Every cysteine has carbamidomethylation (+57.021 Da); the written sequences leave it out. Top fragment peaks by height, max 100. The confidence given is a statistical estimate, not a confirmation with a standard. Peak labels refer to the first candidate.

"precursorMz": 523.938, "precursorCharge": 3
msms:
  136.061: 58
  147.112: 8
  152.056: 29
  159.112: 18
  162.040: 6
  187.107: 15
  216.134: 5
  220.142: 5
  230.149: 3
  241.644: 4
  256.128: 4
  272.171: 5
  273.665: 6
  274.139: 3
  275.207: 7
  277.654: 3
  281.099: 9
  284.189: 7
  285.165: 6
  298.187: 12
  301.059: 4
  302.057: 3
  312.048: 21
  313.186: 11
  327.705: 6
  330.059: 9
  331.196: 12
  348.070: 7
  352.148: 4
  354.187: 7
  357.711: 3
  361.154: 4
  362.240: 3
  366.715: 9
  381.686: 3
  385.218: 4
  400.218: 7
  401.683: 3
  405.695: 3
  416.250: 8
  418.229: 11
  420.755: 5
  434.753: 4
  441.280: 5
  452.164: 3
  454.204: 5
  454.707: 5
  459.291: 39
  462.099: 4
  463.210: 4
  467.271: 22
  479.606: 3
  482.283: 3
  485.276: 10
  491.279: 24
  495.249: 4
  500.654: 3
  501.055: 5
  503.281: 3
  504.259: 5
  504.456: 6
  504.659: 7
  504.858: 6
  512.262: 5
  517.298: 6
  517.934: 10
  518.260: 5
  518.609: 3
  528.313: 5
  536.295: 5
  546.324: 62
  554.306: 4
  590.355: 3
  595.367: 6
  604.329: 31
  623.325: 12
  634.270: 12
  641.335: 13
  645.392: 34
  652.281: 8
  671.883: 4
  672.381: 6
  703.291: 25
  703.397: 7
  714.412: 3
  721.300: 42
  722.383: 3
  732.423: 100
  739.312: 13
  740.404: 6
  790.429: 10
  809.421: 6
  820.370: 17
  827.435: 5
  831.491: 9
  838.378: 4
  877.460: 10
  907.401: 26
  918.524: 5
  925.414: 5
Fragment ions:
m/z 147.112: y1
m/z 159.112: int(SV-CO)
m/z 187.107: int(SV)
m/z 216.134: int(SK)
m/z 230.149: y4^2
m/z 256.128: int(SSV-H2O)
m/z 273.665: y5^2
m/z 274.139: int(SSV)
m/z 275.207: y2
m/z 277.654: b5-H3PO4^2
m/z 285.165: b2
m/z 313.186: int(PSK)
m/z 354.187: b3-H3PO4
m/z 357.711: y7-H2O^2
m/z 361.154: b6-H2O^2
m/z 362.240: y3
m/z 366.715: y7^2
m/z 400.218: int(SPSK)
m/z 416.250: y8^2
m/z 441.280: y4-H2O
m/z 452.164: b3
m/z 454.204: b8-H2O^2
m/z 454.707: b8-H2O^2 M+1
m/z 459.291: y4
m/z 463.210: b8^2
m/z 467.271: b4-H3PO4
m/z 491.279: precursor-H3PO4^3
m/z 503.281: y10^2
m/z 517.934: precursor-H2O^3
m/z 518.260: precursor-NH3^3
m/z 528.313: y5-H2O
m/z 546.324: y5
m/z 554.306: b5-H3PO4
m/z 634.270: b5-H2O
m/z 641.335: b6-H3PO4
m/z 645.392: y6
m/z 652.281: b5
m/z 714.412: y7-H2O
m/z 721.300: b6-H2O
m/z 732.423: y7
m/z 739.312: b6
m/z 740.404: b7-H3PO4
m/z 820.370: b7-H2O
m/z 827.435: b8-H3PO4
m/z 831.491: y8
m/z 838.378: b7
m/z 907.401: b8-H2O
m/z 918.524: y9
m/z 925.414: b8
Likeliest peptide: RQS(ph)ISSVSVSPSKK (almost certain, 99%)
Monoisotopic mass: 1568.7923 Da

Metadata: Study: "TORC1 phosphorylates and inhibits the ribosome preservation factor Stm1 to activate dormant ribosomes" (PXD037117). Species in the dataset: Saccharomyces cerevisiae and Homo sapiens. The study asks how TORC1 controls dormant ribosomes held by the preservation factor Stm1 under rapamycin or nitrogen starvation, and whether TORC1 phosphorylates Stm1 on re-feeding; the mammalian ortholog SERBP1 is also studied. Sample conditions: extract: phosphopeptides (Fe(III)-IMAC enrichment). Acquisition was done on Orbitrap Fusion Lumos.